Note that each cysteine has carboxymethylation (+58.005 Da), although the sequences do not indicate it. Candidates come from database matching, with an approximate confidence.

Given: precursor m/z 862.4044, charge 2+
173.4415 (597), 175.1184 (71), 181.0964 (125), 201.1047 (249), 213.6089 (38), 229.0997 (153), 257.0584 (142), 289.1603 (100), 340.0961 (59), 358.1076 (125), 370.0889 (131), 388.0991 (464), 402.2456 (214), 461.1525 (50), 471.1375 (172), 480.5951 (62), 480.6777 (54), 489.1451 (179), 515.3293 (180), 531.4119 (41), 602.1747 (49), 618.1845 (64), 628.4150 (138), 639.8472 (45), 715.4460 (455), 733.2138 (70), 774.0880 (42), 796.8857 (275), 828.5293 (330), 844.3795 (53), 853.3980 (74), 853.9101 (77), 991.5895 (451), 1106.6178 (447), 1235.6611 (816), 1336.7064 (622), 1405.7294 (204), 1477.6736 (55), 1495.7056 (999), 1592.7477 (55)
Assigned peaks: nothing assigned
Plausible peptides: not identified

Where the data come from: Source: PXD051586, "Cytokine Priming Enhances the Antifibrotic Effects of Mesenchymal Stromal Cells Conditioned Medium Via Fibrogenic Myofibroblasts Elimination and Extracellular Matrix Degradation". Derived from Homo sapiens. Experimental condition: strain: adipose-derived mesenchymal stromal cells; material: conditioned medium; treatment: none (resting); extract: proteins retained on 3 kDa filter. Peptides were generated by digestion with trypsin. The mass spectrometer used for acquisition was Orbitrap Fusion.